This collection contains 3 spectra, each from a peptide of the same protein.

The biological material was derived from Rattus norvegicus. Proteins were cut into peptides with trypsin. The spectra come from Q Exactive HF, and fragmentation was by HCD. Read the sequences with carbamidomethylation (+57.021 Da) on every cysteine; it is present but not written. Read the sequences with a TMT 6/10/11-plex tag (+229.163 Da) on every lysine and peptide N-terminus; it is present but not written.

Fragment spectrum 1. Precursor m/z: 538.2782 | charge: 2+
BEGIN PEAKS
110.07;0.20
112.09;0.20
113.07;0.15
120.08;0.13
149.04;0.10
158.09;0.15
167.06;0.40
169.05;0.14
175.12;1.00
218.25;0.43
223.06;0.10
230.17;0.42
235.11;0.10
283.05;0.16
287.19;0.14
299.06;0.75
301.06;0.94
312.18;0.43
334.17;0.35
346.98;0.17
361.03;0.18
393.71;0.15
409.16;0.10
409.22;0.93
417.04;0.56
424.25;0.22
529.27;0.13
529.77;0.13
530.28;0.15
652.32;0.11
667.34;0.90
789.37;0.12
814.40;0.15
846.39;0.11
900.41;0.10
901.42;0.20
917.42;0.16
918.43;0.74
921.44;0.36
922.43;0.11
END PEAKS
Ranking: {"GHQDFSR": "95%"}
Peaks accounted for: y1 = 175.12, y3 = 409.22, y5 = 652.32, y6 = 789.37, b1 = 287.19, b2 = 424.25, b4 = 667.34, b4^2 = 334.17, b5 = 814.40, y1-17 = 158.09, prec-18^2 = 529.27, prec-17^2 = 529.77, Imm-H = 110.07, Imm-R-17 = 112.09, Imm-F = 120.08, cleaved tag = 230.17

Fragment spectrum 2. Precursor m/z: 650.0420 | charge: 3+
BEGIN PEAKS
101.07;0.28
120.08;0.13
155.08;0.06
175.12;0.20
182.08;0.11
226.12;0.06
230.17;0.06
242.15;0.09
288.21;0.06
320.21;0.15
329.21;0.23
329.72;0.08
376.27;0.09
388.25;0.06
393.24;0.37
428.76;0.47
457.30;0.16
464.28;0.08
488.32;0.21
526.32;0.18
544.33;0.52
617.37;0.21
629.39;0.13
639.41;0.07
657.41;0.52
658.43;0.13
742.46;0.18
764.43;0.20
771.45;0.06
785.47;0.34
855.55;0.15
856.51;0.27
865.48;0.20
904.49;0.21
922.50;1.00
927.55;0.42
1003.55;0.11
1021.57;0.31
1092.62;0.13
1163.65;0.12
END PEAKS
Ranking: {"VQSLQAAVGTFESILR": "99%"}
Peaks accounted for: y1 = 175.12, y2 = 288.21, y4 = 488.32, y5 = 617.37, y6 = 764.43, y7 = 865.48, y8 = 922.50, y9 = 1021.57, y10 = 1092.62, y11 = 1163.65, b2 = 457.30, b3 = 544.33, b4 = 657.41, b5 = 785.47, b6 = 856.51, b7 = 927.55, y8-18 = 904.49, y9-18 = 1003.55, b3-18 = 526.32, b4-18 = 639.41, internal LQ = 242.15, Imm-Q = 101.07, Imm-F = 120.08, cleaved tag = 230.17

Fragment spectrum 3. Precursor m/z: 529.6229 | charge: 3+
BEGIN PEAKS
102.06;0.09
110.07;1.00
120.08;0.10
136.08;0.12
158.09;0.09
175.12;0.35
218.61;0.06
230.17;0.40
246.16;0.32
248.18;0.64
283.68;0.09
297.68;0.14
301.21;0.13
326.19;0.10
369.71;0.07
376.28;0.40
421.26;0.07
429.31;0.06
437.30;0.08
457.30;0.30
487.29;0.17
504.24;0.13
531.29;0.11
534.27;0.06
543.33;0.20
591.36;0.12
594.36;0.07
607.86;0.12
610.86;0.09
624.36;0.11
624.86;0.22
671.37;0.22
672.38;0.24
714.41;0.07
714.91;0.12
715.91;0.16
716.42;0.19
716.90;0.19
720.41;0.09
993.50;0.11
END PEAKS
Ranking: {"VGAHGSEEAVVFR": "99%"}
Peaks accounted for: y1 = 175.12, y5 = 591.36, y6 = 720.41, y9 = 993.50, b3 = 457.30, b4 = 594.36, b4^2 = 297.68, b5^2 = 326.19, b6^2 = 369.71, b9^2 = 534.27, y1-17 = 158.09, a3 = 429.31, Imm-E = 102.06, Imm-H = 110.07, Imm-F = 120.08, cleaved tag = 230.17

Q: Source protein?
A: Cytoskeleton-associated protein 4 (Ckap4, D3ZH41).

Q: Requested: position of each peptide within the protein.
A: GHQDFSR (119-125), VQSLQAAVGTFESILR (141-156), VGAHGSEEAVVFR (362-374).

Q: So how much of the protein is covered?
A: The peptides cover 36 of the 575 residues, i.e. 6%.